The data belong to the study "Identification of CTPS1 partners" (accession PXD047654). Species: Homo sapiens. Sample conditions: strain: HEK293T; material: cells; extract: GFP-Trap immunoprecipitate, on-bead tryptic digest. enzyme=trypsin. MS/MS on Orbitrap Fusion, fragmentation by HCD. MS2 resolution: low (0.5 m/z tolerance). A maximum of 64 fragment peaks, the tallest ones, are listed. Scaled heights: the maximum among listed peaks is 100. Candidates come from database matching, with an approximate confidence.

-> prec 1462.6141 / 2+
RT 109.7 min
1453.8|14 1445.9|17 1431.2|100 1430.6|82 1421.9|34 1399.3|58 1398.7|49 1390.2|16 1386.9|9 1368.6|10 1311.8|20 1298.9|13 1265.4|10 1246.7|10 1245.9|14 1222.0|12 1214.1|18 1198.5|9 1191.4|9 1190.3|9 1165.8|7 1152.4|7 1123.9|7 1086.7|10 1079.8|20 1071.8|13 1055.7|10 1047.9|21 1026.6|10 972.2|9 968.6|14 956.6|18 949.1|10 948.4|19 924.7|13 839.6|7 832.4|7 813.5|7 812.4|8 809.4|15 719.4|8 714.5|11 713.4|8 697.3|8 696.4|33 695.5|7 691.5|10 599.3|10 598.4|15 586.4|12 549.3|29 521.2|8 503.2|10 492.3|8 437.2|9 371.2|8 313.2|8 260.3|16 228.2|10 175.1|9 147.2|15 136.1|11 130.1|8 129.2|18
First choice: [Acetyl]-M[Oxidation]EDSMDM[Oxidation]DMSPLRPQNYLFGCELK
Match confidence: tentative, 40%
Lower-ranked matches: [Acetyl]-M[Oxidation]EDSM[Oxidation]DMDMSPLRPQNYLFGCELK [doubtful, 30%]; [Acetyl]-M[Oxidation]EDSMDMDM[Oxidation]SPLRPQNYLFGCELK [doubtful, 25%]
Species: Homo sapiens
Precursor neutral mass: 2923.214 Da
Fragment matches, taking the likeliest candidate: 696.4: y6; 549.3: y5; 1311.8: y11; 1079.8: y18(2+); 948.4: y16(2+); 129.2: y1-H2O; 260.3: y2; 809.4: y7; 147.2: y1; 1453.8: p-H2O(2+); 136.1: Y immonium; 503.2: b4-H2O; 1086.7: y9; 521.2: b4; 697.3: y6 13C; 492.3: y4; 839.6: y14(2+)